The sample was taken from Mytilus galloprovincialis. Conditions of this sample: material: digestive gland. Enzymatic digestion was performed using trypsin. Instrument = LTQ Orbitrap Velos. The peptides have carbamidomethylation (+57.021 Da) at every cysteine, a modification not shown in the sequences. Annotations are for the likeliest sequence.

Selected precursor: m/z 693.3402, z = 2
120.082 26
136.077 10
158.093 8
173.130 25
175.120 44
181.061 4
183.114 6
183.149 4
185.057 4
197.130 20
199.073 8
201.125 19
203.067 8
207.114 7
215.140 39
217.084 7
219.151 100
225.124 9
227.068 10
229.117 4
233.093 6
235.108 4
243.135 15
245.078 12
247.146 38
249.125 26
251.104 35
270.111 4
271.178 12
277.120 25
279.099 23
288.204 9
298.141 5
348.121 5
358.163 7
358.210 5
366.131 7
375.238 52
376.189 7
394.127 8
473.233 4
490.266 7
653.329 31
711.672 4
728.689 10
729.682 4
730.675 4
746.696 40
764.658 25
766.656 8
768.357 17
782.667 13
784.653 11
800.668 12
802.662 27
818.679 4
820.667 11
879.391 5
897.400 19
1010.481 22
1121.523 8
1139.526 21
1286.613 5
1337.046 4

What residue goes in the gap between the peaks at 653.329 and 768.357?
Between the peaks lies a gap of 115.028, matching aspartate (D), for which the residue mass is 115.027.

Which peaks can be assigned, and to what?
* 175.120 = y1 +R
* 288.204 = y2 +L
* 375.238 = y3 +S
* 490.266 = y4 +D
* 653.329 = y5 +Y
* 768.357 = y6 +D
* 897.400 = y7 +E
* 1010.481 = y8 +L
* 1139.526 = y9 +E
* 247.146 = b2 +VF
* 376.189 = b3 +E
* 158.093 = y1-NH3
* 271.178 = y2-NH3
* 358.210 = y3-NH3
* 473.233 = y4-NH3
* 879.391 = y7-H2O
* 1121.523 = y9-H2O
* 219.151 = a2
* 173.130 = int SL-CO
* 183.114 = int SL-H2O
* 185.057 = int DS-H2O
* 201.125 = int SL
* 203.067 = int DS
* 215.140 = int EL-CO
* 217.084 = int ED-CO
* 225.124 = int EL-H2O
* 227.068 = int ED-H2O
* 243.135 = int EL
* 245.078 = int ED
* 249.125 = int FE-CO
* 251.104 = int DY-CO
* 277.120 = int FE
* 279.099 = int DY
* 348.121 = int YDS-H2O
* 358.163 = int LED
* 366.131 = int YDS
* 394.127 = int DYD
* 120.082 = immonium F
* 136.077 = immonium Y

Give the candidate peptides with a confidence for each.
VFELEDYDSLR, probability 0.99

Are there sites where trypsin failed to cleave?
None were missed.

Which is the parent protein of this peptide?
VWFA domain-containing protein (MGAL_10B053114, A0A8B6EJF4), residues 185 to 195; the same sequence is also encoded elsewhere (other genes: 1).